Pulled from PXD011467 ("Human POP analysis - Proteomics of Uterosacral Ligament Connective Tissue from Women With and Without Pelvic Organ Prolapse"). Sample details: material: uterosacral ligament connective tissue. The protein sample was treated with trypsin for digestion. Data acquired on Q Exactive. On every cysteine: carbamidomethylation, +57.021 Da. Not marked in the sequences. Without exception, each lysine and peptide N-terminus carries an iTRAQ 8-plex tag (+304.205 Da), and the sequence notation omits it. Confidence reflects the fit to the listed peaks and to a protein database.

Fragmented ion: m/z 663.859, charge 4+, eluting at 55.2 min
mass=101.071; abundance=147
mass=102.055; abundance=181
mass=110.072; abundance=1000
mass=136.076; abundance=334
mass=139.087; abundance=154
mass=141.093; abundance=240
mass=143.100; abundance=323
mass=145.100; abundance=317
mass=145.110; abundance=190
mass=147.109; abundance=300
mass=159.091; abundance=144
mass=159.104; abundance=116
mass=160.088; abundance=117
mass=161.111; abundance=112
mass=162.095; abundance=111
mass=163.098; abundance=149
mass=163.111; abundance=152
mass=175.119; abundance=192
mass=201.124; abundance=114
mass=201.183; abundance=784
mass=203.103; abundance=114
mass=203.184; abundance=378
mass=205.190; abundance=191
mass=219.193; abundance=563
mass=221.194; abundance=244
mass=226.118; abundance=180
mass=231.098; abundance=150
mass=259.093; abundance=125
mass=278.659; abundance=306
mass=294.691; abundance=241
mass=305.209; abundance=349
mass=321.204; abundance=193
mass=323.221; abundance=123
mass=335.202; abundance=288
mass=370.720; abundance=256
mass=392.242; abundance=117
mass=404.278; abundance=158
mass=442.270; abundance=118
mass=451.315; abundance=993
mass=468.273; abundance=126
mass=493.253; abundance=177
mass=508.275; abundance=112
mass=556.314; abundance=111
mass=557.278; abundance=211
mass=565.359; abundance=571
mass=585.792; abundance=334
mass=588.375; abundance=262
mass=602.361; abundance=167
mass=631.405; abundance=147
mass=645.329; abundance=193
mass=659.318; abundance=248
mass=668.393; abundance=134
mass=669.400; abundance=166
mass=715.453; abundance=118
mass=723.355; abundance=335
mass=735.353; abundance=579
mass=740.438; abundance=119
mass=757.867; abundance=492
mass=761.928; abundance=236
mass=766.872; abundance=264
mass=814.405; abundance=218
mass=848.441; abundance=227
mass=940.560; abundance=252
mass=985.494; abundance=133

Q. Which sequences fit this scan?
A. SGGGGDIHQGFQSLLTEVNK
ID confidence: confident

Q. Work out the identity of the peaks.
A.
immonium Q: 101.071
immonium E: 102.055
immonium H: 110.072
whole tag: 305.209
b1: 392.242
y1: 451.315
b8^2: 493.253
b9^2: 557.278
y2: 565.359
b10^2: 585.792
b11^2: 659.318
y9^2: 668.393
b12^2: 723.355
b6: 735.353
b13-18^2: 757.867
y11-17^2: 761.928
b13^2: 766.872
b14-18^2: 814.405
b7: 848.441
b8: 985.494

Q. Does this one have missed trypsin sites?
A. None present.

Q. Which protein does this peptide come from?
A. Serpin B6 (SERPINB6, P35237), residues 62 to 81.

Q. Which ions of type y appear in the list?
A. y1, y2 and y9.

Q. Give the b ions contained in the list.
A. b1, b6, b7, b8, b9, b10, b11, b12 and b13.